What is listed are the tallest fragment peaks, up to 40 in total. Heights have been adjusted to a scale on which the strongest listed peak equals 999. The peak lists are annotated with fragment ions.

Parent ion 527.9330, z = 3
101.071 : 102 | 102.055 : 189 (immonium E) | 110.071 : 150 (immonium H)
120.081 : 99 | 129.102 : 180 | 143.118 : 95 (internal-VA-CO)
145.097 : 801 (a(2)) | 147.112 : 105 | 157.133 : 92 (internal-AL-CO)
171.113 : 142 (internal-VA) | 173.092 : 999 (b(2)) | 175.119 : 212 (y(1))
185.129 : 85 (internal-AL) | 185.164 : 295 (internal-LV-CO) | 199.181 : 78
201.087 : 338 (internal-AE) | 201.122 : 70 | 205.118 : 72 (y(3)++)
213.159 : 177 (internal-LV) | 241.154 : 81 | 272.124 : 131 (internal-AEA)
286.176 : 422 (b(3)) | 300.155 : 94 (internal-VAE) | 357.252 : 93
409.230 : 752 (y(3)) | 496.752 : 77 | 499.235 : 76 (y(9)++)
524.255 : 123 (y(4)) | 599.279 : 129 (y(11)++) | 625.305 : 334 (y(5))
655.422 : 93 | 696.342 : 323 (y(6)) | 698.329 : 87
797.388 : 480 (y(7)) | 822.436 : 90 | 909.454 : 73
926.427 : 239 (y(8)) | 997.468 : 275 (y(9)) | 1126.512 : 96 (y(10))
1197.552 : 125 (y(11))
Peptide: TALVAEAETATDPHR [very high, 99%]
PTMs: none | Calculated mass: 1580.7794 Da | Explained intensity: 86% | Bonds covered: 12 of 14 | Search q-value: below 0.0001 | Measured neutral mass: 1580.777 Da | Order taken from the database: T1-A2, P13-H14

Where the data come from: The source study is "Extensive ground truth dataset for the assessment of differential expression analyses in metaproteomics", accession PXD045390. Proteolysis: trypsin. For these measurements the instrument was Orbitrap Exploris 480 and fragmentation was done by HCD.